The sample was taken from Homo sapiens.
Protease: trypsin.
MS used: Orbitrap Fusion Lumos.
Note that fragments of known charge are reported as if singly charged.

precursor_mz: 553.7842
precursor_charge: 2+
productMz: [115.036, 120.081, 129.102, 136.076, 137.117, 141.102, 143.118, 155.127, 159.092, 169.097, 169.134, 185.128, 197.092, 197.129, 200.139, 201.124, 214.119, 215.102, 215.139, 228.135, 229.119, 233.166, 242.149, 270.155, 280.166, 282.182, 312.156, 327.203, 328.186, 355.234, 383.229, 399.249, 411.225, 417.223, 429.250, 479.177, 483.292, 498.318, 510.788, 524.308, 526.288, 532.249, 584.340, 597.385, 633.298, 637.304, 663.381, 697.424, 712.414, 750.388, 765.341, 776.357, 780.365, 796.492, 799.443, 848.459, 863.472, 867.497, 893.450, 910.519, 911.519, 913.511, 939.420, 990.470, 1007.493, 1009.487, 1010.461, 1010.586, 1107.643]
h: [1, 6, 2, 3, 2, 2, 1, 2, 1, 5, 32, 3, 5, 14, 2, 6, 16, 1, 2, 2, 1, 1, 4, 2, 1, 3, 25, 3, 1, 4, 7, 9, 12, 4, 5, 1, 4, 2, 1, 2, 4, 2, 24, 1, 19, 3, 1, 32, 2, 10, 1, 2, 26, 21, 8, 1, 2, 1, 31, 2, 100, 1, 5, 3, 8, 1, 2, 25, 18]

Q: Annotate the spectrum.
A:
155.127  y1 +K(+8)
270.155  y2 +D
417.223  y3 +F
532.249  y4 +D
633.298  y5 +T
780.365  y6 +F
893.450  y7 +L
1007.493  y8 +N
214.119  b2 +VN
327.203  b3 +L
137.117  y1-H2O
990.470  y8-NH3
197.092  b2-NH3
479.177  internal TDFD
120.081  imm(F)

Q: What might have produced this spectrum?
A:
  VNLFTDFDK(+8): confident

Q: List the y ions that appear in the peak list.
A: y1, y2, y3, y4, y5, y6, y7 and y8.